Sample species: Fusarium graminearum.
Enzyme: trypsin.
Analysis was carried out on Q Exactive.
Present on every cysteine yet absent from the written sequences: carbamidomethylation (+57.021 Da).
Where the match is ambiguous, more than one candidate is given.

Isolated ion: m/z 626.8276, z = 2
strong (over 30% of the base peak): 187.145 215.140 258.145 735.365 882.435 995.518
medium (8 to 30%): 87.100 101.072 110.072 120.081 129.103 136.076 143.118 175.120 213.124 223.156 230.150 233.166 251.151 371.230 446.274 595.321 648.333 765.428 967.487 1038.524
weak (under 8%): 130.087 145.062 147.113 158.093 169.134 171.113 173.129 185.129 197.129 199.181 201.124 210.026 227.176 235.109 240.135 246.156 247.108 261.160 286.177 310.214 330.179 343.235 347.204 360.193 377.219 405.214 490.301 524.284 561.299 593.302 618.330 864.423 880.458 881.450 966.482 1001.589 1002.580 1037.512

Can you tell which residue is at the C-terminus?
R, that is, arginine.

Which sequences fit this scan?
SGILFSSDVTAR
P(correct): 99%

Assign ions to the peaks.
120.081 F immonium, 143.118 int GI-CO, 145.062 b2, 158.093 y1-NH3, 171.113 int GI, 173.129 int VT-CO, 175.120 y1, 199.181 int IL-CO, 201.124 int VT, 227.176 int IL, 230.150 a3, 233.166 int LF-CO, 235.109 int FS, 240.135 b3-H2O, 246.156 y2, 258.145 b3, 261.160 int LF, 330.179 y3-NH3, 343.235 a4, 347.204 y3, 371.230 b4, 446.274 y4, 561.299 y5, 648.333 y6, 735.365 y7, 864.423 y8-H2O, 882.435 y8, 995.518 y9